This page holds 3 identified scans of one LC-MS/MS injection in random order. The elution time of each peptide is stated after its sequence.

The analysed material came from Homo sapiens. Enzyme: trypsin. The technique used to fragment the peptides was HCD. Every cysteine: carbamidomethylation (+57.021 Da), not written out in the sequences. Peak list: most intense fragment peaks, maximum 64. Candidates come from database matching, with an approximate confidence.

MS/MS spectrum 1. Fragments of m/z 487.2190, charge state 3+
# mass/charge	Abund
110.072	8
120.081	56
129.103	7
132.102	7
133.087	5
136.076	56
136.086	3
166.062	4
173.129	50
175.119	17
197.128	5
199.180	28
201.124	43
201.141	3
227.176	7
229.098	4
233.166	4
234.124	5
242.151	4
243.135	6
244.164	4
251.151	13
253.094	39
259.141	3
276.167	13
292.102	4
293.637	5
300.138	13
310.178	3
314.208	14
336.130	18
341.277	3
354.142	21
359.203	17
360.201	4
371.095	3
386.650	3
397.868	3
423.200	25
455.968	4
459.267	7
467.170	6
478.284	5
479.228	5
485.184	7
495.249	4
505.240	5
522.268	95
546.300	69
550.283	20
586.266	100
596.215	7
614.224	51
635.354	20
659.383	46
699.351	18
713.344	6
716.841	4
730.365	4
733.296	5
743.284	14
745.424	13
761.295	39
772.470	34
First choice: DHTMEFIYM[+15.9949]TR, 0.99
Ion assignments: 586.266 [y4], 522.268 [y4-CH4SO], 120.081 [imm(F)], 136.076 [imm(Y)], 614.224 [b5], 761.295 [b6], 253.094 [b2], 423.200 [y3], 354.142 [b3], 635.354 [y5-CH4SO], 699.351 [y5], 336.130 [b3-H2O], 175.119 [y1], 359.203 [y3-CH4SO], 743.284 [b6-H2O], 276.167 [y2], 110.072 [imm(H)], 485.184 [b4], 596.215 [b5-H2O], 467.170 [b4-H2O], 293.637 [y4++], 479.228 [y7-H2O++], 733.296 [a6], 259.141 [y2-NH3]
RT: 39.2 min

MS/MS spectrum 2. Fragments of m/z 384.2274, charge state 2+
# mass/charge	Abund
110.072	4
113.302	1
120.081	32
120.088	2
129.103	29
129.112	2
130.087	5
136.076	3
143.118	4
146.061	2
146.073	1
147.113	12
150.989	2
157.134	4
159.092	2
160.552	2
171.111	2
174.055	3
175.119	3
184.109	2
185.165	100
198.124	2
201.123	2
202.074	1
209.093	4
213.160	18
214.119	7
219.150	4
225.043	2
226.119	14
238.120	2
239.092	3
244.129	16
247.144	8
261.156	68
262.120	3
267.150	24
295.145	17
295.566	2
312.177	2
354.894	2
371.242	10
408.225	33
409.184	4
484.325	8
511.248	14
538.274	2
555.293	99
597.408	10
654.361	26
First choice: LVFFNK, 0.99
Ion assignments: 185.165 [a2], 555.293 [y4], 261.156 [y2], 408.225 [y3], 120.081 [imm(F)], 129.103 [y1-H2O], 654.361 [y5], 267.150 [internal-FF-CO], 213.160 [b2], 295.145 [internal-FF], 244.129 [y2-NH3], 147.113 [y1], 247.144 [internal-VF], 130.087 [y1-NH3], 219.150 [internal-VF-CO], 409.184 [internal-FFN], 262.120 [internal-FN]
RT: 40.2 min

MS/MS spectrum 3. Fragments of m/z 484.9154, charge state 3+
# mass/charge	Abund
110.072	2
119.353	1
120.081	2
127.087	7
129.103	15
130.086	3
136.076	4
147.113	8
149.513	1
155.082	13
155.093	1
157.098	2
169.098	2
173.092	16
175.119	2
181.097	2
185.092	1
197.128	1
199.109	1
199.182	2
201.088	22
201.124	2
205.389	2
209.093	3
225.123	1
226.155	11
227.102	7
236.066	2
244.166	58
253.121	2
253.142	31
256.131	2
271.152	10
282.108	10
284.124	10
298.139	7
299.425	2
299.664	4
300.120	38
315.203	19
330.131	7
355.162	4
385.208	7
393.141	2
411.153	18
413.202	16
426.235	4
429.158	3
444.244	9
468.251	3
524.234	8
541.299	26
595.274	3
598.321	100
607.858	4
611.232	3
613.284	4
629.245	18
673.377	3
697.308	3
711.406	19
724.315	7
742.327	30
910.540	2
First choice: AEEPSDLIGPEAPK, 0.99
Ion assignments: 598.321 [y6], 244.166 [y2], 300.120 [internal-PSD], 742.327 [b7], 541.299 [y5], 201.088 [b2], 711.406 [y7], 315.203 [y3], 629.245 [b6], 173.092 [a2], 413.202 [internal-PSDL], 129.103 [y1-H2O], 155.082 [internal-GP], 226.155 [y2-H2O], 284.124 [internal-GPE], 271.152 [y5++], 282.108 [internal-PSD-H2O], 444.244 [y4], 147.113 [y1], 330.131 [b3], 227.102 [internal-EP], 298.139 [internal-PEA], 127.087 [internal-GP-CO], 724.315 [b7-H2O], 355.162 [internal-GPEA], 299.664 [y6++], 426.235 [y4-H2O], 611.232 [b6-H2O], 130.086 [y1-NH3], 209.093 [internal-EP-H2O], 169.098 [internal-AP], 157.098 [internal-PS-CO], 199.109 [internal-EP-CO], 185.092 [internal-PS]
RT: 36.2 min